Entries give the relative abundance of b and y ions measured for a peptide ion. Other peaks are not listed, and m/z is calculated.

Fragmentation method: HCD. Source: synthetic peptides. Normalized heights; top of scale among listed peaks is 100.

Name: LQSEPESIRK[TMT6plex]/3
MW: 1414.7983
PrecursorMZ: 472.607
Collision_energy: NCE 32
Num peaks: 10
242.150 9 b2
329.182 1 b3
366.750 6 y4^2
376.276 3 y1
431.271 1 y5^2
479.798 42 y6^2
544.319 9 y7^2
587.835 100 y8^2
651.864 14 y9^2
958.588 2 y6

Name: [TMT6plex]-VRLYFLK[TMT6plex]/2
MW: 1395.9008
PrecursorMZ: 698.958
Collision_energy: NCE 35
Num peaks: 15
329.239 29 b1
376.276 100 y1
454.781 4 b5^2
485.340 48 b2
489.360 32 y2
511.323 5 b6^2
534.842 23 y6^2
598.424 10 b3
636.428 33 y3
761.487 12 b4
799.492 46 y4
908.556 21 b5
912.576 66 y5
1021.640 40 b6
1068.677 12 y6

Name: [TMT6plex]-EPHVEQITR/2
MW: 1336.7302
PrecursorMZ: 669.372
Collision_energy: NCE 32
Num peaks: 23
175.119 18 y1
276.167 2 y2
346.700 2 b4^2
359.213 80 b1
389.251 2 y3
411.221 6 b5^2
441.743 6 y7^2
456.266 2 b2
475.251 22 b6^2
490.270 17 y8^2
517.309 15 y4
531.793 8 b7^2
582.317 3 b8^2
593.324 7 b3
646.352 7 y5
692.393 7 b4
745.420 8 y6
821.435 12 b5
882.479 5 y7
949.494 5 b6
979.532 100 y8
1062.578 4 b7
1163.626 6 b8

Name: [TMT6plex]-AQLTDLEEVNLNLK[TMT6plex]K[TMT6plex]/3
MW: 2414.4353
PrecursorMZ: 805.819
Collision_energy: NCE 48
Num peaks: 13
301.207 68 b1
376.276 28 y1
429.266 82 b2
542.350 26 b3
643.398 12 b4
733.534 6 y2
758.425 100 b5
846.618 2 y3
871.509 14 b6
960.661 1 y4
1000.551 16 b7
1129.594 7 b8
1228.662 1 b9

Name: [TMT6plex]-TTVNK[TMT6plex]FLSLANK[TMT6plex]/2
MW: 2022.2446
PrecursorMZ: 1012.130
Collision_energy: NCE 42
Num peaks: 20
331.218 70 b1
376.276 84 y1
432.266 100 b2
490.319 80 y2
531.334 35 b3
561.356 80 y3
575.355 19 b6^2
631.897 19 b7^2
645.377 51 b4
674.440 27 y4
675.413 15 b8^2
761.472 56 y5
847.024 16 y11^2
874.556 33 y6
1002.635 68 b5
1021.624 27 y7
1149.703 61 b6
1262.787 35 b7
1349.819 28 b8
1462.903 15 b9

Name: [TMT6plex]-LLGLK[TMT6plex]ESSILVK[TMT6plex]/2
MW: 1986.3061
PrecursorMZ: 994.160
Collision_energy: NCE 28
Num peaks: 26
343.254 27 b1
376.276 100 y1
456.338 28 b2
475.344 29 y2
513.360 11 b3
588.428 30 y3
626.444 14 b4
681.442 4 y8^2
700.450 6 b9^2
701.512 8 y4
737.984 5 y9^2
756.992 19 b10^2
766.495 21 y10^2
788.544 8 y5
806.526 40 b11^2
823.037 31 y11^2
875.576 20 y6
983.702 15 b5
1004.619 15 y7
1112.744 14 b6
1199.776 5 b7
1361.877 6 y8
1399.892 9 b9
1512.977 9 b10
1531.982 9 y10
1612.045 13 b11